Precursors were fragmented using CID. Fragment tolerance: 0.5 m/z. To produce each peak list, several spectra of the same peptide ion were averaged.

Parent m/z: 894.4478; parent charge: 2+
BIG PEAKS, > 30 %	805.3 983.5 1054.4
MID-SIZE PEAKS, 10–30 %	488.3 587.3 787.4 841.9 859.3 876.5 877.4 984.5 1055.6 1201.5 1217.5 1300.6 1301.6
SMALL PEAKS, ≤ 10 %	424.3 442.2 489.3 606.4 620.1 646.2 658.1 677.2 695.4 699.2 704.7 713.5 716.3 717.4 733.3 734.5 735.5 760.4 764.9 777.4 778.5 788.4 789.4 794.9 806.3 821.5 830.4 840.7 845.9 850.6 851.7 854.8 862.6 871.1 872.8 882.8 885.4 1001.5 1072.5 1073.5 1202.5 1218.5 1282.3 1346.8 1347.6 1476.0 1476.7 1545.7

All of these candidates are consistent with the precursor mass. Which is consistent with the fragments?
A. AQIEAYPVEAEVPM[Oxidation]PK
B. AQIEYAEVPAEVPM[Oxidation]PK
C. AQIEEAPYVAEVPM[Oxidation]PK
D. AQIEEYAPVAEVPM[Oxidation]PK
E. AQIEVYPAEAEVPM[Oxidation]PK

D, AQIEEYAPVAEVPM[Oxidation]PK.

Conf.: 0.99
Peak assignments:
- 488.3: y4
- 587.3: y5
- 787.4: y7
- 983.5: y9
- 1054.4: y10
- 1217.5: y11
- 794.9: y14(2+)
- 859.3: y15(2+)
- 442.2: b4
- 734.5: b6
- 805.3: b7
- 1001.5: b9
- 1072.5: b10
- 1201.5: b11
- 1300.6: b12
- 424.3: b4-H2O
- 777.4: a7
- 716.3: y6 or b6-H2O
- 489.3: y4 13C
- 735.5: b6 13C
- 806.3: b7 13C
- 984.5: y9 13C
- 1055.6: y10 13C
- 1202.5: b11 13C
- 1218.5: y11 13C
- 1301.6: b12 13C